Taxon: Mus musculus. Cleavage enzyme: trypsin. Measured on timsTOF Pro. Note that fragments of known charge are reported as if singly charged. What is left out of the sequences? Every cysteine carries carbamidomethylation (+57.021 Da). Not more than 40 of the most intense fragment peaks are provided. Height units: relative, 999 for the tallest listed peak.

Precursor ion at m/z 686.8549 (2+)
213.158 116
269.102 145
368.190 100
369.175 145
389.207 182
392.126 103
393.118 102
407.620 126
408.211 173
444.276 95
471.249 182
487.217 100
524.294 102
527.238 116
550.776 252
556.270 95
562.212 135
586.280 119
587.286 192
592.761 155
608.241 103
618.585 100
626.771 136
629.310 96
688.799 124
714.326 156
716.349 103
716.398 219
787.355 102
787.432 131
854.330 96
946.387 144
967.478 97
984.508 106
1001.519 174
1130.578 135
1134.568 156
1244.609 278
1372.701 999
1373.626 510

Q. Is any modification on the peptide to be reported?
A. The answer is no.

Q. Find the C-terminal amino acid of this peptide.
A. That is lysine (K).

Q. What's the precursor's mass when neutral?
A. M = (m/z − 1.00728) × 2 = 1371.695 Da.

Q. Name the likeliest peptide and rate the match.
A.
* KNEVDADVINAGK (very strong)

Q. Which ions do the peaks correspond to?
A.
  389.207 y4+
  471.249 b4+
  586.280 b5+
  716.398 y7+
  787.432 y8+
  967.478 b9-NH3+
  984.508 b9+
  1001.519 y10+
  1130.578 y11+
  1244.609 y12+
  1372.701 p+

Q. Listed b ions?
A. b4, b5 and b9.

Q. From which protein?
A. Succinyl-CoA:3-ketoacid coenzyme A transferase 2A, mitochondrial (Oxct2a, Q9JJN4), residues 354 to 366; it is shared, with other genes numbering 1.